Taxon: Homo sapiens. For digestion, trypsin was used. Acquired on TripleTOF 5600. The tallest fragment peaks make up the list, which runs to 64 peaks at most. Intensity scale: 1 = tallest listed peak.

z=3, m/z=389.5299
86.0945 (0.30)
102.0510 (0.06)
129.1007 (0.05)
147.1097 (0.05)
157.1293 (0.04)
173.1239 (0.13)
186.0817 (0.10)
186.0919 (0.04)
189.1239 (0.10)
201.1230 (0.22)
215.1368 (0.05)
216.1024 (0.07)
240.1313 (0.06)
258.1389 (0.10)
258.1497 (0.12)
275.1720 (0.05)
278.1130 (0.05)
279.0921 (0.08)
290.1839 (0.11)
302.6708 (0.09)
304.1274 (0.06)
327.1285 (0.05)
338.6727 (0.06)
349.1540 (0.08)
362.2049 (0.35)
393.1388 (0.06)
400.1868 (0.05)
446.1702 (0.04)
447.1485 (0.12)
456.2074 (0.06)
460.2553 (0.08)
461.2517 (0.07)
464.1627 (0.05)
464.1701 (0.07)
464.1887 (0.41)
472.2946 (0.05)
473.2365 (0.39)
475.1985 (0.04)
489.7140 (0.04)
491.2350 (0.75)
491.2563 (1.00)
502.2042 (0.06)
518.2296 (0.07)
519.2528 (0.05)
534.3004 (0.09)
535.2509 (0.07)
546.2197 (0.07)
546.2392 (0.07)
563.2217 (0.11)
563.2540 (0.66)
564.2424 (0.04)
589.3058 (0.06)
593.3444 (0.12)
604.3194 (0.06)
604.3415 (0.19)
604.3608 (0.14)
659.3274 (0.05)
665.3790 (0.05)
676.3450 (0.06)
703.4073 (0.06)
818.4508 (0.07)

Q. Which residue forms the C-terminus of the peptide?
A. Lysine, K.

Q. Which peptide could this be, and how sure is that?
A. ANYDVLESQK (prob. 99%)

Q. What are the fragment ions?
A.
- y2, 275.1720
- y3, 362.2049
- y5, 604.3194
- y5(2+), 302.6708
- y6, 703.4073
- y8(2+), 491.2563
- b2, 186.0919
- b3, 349.1540
- b4, 464.1701
- b5, 563.2540
- b6, 676.3450
- y2-NH3, 258.1497
- y4-H2O, 473.2365
- b4-H2O, 446.1702
- b4-NH3, 447.1485
- b5-NH3, 546.2197
- a5, 535.2509
- int(NY), 278.1130
- immonium L/I, 86.0945